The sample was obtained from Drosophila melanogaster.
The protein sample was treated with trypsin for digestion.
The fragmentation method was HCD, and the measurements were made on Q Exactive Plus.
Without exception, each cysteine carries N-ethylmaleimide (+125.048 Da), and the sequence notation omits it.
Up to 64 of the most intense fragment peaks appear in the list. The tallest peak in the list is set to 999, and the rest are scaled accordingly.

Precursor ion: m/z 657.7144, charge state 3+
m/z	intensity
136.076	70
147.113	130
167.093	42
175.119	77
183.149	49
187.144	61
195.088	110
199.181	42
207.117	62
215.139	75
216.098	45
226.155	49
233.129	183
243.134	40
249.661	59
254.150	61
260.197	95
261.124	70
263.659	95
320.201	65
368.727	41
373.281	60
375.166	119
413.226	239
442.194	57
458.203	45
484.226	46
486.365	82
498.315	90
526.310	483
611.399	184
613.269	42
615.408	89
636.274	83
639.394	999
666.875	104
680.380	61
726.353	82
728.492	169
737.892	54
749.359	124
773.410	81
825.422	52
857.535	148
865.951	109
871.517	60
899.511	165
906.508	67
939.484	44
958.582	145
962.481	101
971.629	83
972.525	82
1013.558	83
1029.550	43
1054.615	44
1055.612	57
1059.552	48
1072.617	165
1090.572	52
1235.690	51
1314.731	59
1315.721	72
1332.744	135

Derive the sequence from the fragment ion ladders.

The precursor m/z of 657.7144 at charge 3+ translates to a neutral mass of 1970.121 Da.

y ladder from the C-terminus, baseline water + proton = 19.018:
y1 147.113: +128.095 = K
y2 260.197: +113.084 = L/I
y3 373.281: +113.084 = L/I
y4 486.365: +113.084 = L/I
y5 615.408: +129.043 = E
y6 728.492: +113.084 = L/I
y7 857.535: +129.043 = E
y8 958.582: +101.047 = T
y9 1072.617: +114.035 = N
y10 1235.690: +163.073 = Y
y11 1332.744: +97.054 = P
From the last y ion to the whole peptide (MH+): 638.38 = unidentified residues

b ladder from the N-terminus, baseline proton = 1.007:
b ion 413.226: +412.219 = unidentified residues
b ion 526.310: +113.084 = L/I
b ion 639.394: +113.084 = L/I
b ion 899.511: +260.117 = perhaps L/I + M(+15.99), or P + Y (order unknown)
b ion 1013.558: +114.047 = N

Partial sequence: [412.219 Da]LLPYNTELELLLK. I and L are not distinguished.

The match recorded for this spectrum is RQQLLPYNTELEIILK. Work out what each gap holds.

The gap of 412.219 is RQQ, calculated 412.218.
The peptide's calculated mass is 1970.120 Da.

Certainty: 0.99
Assignments: 147.113 (y1) | 260.197 (y2) | 373.281 (y3) | 187.144 (y3(2+)) | 486.365 (y4) | 615.408 (y5) | 728.492 (y6) | 857.535 (y7) | 958.582 (y8) | 1072.617 (y9) | 1235.690 (y10) | 1332.744 (y11) | 666.875 (y11(2+)) | 413.226 (b3) | 207.117 (b3(2+)) | 526.310 (b4) | 263.659 (b4(2+)) | 639.394 (b5) | 320.201 (b5(2+)) | 368.727 (b6(2+)) | 899.511 (b7) | 1013.558 (b8) | 1054.615 (y9-H2O) | 1314.731 (y11-H2O) | 1315.721 (y11-NH3) | 498.315 (a4) | 611.399 (a5) | 871.517 (a7) | 215.139 (internal-EL-CO) | 216.098 (internal-NT) | 233.129 (internal-PY-CO) | 243.134 (internal-EL) | 261.124 (internal-PY) | 375.166 (internal-PYN) | 136.076 (Y immonium) | 1055.612 (y9-H2O 13C)